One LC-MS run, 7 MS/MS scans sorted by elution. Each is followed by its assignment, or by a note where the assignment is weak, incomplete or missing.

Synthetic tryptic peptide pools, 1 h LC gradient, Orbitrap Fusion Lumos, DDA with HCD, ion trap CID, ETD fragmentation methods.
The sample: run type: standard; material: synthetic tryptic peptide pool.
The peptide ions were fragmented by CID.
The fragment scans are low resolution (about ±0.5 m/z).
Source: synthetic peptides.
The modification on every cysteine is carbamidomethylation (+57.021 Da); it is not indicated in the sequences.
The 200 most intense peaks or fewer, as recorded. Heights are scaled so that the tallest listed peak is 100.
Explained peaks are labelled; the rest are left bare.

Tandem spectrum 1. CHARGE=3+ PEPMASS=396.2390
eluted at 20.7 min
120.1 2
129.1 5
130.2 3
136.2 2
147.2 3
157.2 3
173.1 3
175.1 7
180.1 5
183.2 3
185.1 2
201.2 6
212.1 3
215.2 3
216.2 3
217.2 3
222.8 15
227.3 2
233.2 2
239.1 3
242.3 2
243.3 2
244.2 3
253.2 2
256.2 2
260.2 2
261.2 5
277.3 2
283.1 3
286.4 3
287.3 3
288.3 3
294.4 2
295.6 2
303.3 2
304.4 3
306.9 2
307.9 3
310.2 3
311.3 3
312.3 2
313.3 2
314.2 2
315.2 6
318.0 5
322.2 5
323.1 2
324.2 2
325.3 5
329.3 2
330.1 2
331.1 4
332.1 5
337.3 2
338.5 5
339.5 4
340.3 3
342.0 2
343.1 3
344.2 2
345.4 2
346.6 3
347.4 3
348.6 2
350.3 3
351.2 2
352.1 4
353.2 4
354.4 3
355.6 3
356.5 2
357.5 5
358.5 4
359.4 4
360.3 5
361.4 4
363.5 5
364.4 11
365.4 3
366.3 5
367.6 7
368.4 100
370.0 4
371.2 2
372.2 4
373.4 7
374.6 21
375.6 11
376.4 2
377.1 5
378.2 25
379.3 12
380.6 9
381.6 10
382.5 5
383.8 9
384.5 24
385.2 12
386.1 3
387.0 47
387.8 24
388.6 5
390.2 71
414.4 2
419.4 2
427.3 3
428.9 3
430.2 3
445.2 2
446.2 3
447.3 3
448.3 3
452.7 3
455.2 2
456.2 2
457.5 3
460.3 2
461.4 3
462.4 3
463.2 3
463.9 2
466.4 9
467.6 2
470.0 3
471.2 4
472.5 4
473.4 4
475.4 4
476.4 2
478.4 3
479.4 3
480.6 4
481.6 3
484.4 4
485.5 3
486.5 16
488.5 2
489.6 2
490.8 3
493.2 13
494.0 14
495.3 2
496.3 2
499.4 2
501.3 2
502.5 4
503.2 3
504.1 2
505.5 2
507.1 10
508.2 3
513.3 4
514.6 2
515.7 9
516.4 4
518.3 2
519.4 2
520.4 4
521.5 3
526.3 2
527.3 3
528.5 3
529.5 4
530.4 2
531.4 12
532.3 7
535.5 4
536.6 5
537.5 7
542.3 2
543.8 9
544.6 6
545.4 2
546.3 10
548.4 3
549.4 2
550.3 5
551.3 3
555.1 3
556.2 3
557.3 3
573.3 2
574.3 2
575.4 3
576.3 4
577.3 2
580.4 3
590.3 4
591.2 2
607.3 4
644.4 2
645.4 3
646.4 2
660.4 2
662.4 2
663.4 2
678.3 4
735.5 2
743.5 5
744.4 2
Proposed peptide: no peptide assigned
Neutral mass: 1185.695 Da

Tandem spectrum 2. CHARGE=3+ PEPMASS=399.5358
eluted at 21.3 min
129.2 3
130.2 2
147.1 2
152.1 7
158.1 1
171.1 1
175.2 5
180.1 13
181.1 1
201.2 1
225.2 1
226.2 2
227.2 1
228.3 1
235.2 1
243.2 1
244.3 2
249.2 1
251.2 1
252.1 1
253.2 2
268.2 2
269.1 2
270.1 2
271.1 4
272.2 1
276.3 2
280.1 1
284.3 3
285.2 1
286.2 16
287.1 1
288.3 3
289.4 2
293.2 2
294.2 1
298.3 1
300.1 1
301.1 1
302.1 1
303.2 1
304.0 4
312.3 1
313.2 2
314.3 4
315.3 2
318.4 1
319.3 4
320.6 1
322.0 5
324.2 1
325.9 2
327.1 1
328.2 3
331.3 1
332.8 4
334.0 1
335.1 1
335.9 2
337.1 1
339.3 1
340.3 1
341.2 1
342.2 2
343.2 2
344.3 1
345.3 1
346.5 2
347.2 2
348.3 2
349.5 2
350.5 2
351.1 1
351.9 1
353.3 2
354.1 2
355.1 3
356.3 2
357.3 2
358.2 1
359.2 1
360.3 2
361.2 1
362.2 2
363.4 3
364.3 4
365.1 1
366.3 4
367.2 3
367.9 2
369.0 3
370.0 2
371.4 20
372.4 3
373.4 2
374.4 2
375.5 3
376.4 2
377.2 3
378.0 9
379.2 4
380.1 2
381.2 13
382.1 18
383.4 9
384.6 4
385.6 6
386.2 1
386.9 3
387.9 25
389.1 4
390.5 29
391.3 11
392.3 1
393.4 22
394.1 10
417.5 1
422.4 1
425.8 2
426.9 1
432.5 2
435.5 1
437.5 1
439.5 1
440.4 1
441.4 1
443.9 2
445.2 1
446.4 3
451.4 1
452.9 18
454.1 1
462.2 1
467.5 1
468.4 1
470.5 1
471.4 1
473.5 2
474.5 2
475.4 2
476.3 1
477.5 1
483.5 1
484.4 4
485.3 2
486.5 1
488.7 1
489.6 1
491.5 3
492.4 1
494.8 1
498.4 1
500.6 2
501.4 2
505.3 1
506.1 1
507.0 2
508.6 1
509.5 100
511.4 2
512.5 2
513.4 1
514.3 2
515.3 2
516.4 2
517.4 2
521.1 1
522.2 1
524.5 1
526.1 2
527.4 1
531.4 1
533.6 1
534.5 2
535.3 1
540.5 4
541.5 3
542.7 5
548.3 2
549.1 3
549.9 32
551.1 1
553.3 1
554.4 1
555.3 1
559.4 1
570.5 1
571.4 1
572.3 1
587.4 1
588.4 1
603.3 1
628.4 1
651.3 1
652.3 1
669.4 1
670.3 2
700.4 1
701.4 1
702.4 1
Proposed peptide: unidentified
Neutral mass: 1195.586 Da

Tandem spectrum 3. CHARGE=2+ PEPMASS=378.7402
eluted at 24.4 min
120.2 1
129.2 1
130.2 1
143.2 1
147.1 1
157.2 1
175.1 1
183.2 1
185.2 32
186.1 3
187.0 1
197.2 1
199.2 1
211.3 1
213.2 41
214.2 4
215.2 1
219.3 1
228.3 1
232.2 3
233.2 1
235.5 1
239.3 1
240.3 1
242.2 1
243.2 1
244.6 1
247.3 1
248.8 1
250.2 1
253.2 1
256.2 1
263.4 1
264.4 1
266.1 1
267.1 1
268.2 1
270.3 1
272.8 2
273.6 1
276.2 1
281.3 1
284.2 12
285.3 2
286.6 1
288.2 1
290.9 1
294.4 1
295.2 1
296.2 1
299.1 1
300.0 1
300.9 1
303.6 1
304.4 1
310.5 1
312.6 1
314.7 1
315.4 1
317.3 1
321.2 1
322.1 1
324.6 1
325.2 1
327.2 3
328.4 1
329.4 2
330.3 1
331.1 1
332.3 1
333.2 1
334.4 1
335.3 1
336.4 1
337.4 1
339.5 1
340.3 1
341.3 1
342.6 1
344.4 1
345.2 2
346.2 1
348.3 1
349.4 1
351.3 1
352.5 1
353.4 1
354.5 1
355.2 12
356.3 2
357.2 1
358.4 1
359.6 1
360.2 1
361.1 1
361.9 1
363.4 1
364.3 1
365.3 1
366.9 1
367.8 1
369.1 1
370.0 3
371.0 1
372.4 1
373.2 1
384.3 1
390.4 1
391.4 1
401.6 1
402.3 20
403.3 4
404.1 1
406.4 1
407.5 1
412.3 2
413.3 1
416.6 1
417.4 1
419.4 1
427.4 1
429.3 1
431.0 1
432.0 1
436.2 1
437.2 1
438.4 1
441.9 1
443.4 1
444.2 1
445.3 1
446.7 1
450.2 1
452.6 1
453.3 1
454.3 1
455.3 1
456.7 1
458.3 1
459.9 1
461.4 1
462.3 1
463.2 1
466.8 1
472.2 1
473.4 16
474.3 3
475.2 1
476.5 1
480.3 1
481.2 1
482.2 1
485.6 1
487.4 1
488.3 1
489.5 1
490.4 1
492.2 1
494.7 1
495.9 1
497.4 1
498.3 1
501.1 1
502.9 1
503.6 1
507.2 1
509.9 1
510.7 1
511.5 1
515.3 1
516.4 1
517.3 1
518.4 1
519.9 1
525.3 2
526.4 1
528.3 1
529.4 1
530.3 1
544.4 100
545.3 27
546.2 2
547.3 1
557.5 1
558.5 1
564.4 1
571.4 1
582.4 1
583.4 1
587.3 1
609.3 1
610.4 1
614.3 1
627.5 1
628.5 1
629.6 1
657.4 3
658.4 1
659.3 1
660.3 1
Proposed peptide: no reliable match
Neutral mass: 755.466 Da

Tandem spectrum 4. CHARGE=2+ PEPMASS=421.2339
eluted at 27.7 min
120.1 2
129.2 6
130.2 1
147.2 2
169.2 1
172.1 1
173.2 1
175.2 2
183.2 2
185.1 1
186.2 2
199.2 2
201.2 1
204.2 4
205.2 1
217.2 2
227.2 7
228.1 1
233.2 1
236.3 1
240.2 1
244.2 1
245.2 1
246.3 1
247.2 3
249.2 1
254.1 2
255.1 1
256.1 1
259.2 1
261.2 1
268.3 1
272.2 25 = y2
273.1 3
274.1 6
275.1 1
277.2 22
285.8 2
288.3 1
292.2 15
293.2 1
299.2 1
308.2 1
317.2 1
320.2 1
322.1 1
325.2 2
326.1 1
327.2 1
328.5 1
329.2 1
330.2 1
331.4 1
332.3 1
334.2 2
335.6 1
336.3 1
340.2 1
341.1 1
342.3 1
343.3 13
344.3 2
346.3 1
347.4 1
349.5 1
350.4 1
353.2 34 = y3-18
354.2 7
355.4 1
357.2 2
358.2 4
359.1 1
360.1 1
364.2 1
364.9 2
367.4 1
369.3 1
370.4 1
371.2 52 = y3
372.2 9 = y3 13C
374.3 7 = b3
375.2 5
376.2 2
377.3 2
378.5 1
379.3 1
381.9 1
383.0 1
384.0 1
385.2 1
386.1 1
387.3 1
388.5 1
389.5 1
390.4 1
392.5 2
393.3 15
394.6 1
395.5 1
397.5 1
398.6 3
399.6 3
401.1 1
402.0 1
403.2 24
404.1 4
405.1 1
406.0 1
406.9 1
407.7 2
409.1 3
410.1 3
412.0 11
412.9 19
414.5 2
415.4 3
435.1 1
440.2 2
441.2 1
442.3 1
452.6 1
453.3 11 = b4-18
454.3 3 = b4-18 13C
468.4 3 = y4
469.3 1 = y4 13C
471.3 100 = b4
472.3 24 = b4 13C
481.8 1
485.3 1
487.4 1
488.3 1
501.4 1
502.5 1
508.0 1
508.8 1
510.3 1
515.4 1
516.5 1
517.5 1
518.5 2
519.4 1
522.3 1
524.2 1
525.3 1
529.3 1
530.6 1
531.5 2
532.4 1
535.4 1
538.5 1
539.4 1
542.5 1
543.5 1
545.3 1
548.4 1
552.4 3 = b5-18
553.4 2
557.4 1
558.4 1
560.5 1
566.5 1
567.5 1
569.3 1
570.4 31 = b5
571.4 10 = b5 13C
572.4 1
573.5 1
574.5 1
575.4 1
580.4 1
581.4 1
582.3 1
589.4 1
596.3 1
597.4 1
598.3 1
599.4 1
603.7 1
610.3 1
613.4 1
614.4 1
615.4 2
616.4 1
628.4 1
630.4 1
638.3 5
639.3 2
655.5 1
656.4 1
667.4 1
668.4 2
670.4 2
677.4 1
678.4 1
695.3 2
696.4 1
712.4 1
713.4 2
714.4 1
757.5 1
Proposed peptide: EMIPVPR, 0.60
Neutral mass: 840.453 Da

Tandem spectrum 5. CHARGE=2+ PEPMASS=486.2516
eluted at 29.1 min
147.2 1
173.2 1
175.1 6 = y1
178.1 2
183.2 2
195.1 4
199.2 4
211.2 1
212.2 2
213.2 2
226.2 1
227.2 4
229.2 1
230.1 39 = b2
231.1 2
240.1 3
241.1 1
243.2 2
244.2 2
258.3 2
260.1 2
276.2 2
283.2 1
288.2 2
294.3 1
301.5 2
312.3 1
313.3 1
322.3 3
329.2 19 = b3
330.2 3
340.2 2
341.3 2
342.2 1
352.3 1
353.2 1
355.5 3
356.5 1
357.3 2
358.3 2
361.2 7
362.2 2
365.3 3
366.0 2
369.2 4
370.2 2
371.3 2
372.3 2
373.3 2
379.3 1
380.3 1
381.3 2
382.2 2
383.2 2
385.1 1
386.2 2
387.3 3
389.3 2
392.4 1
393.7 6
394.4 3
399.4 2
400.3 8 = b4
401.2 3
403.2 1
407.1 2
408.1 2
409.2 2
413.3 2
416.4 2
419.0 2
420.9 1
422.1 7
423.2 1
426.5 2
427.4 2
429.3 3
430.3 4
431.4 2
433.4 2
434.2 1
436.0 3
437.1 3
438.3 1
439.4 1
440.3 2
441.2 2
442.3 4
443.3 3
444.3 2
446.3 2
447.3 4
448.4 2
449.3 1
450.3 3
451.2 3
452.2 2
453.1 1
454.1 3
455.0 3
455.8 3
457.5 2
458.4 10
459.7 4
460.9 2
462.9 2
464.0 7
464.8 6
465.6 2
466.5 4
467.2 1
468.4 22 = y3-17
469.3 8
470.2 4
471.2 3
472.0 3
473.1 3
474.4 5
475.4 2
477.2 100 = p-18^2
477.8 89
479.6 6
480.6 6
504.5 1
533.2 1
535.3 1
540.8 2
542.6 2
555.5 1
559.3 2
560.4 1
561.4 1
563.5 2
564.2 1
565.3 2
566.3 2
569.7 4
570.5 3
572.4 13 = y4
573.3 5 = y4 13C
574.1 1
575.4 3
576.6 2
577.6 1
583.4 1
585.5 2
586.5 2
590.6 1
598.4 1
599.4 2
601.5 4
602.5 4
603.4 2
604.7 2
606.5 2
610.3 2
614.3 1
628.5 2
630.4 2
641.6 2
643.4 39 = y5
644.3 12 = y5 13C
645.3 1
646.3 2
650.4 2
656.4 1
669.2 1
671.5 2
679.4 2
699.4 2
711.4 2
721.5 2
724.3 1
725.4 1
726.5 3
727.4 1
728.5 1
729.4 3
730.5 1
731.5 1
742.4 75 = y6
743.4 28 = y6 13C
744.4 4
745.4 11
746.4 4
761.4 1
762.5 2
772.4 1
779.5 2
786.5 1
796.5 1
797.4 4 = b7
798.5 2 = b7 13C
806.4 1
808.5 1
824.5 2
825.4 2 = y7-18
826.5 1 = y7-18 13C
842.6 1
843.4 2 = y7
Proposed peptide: QTVASYFR, 0.75
Neutral mass: 970.489 Da

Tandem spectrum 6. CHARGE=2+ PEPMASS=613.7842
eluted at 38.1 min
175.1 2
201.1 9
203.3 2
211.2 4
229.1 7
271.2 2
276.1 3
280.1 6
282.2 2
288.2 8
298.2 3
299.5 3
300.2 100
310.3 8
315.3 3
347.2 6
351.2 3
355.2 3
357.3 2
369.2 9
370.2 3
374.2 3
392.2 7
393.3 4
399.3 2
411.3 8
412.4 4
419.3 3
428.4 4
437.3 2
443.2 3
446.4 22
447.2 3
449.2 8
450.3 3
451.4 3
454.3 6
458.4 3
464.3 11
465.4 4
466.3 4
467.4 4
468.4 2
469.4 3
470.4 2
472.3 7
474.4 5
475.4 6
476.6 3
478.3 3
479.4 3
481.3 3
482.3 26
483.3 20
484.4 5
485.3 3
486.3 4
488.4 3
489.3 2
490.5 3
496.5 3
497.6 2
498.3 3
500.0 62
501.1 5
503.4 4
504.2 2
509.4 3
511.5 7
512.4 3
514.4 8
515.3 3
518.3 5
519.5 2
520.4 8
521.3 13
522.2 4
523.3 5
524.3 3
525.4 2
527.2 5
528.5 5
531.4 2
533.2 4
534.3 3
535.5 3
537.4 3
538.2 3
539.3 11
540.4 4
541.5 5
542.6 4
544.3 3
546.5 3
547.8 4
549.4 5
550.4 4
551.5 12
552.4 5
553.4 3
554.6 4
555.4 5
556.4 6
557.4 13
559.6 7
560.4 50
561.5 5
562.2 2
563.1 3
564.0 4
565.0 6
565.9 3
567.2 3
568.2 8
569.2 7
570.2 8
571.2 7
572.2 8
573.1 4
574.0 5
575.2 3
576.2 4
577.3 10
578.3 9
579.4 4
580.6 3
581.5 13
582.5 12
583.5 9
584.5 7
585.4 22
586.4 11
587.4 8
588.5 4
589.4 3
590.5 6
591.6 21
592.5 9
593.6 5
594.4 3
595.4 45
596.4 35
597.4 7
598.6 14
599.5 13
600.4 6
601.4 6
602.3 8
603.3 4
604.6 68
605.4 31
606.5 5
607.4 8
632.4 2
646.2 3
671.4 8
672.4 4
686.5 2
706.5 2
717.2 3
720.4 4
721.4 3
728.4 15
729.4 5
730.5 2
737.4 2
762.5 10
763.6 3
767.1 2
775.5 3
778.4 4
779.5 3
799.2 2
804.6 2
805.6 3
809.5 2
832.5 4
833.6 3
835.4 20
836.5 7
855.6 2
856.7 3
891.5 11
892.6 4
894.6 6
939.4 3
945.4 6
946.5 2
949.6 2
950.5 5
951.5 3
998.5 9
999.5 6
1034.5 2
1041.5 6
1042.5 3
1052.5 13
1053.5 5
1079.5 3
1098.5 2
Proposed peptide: no reliable match
Neutral mass: 1225.554 Da

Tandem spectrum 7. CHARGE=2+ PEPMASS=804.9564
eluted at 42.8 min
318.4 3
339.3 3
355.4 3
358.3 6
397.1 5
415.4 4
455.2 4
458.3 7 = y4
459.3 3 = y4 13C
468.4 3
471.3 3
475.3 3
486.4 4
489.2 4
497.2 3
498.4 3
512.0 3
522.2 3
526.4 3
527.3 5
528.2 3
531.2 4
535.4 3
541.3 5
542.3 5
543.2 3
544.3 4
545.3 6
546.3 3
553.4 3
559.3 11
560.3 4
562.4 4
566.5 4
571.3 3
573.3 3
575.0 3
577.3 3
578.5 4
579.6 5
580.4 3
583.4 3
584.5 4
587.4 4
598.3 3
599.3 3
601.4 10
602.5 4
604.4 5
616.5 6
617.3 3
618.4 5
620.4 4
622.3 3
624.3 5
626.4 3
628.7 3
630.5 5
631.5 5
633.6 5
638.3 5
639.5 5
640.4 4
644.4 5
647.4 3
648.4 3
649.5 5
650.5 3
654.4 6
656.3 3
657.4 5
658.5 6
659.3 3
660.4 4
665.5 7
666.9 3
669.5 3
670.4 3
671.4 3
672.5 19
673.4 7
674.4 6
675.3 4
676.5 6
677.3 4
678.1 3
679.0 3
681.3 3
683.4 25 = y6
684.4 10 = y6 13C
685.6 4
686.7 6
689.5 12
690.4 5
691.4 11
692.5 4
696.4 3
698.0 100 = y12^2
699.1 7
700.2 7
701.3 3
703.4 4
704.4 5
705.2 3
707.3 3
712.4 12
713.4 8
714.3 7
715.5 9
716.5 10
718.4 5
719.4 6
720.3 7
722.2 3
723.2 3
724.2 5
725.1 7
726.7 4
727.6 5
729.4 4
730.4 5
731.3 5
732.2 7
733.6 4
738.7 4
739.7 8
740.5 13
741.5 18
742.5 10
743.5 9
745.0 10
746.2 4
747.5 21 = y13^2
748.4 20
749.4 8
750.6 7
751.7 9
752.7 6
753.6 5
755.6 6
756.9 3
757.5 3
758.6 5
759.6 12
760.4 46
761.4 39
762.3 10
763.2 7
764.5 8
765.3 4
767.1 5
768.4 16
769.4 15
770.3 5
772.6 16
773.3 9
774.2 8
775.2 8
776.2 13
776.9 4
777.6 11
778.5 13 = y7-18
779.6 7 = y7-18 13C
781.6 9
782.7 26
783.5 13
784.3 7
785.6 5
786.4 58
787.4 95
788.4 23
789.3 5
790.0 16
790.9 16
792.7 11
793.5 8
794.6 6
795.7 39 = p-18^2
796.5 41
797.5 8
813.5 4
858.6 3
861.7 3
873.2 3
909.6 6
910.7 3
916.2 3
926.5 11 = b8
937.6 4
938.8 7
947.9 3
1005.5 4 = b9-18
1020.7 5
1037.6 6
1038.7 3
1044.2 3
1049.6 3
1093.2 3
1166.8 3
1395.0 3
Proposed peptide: DVPMEQILPKPLTK, 0.90
Intensity explained: 15%
Bonds covered: 4 of 13
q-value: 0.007
Neutral mass: 1607.898 Da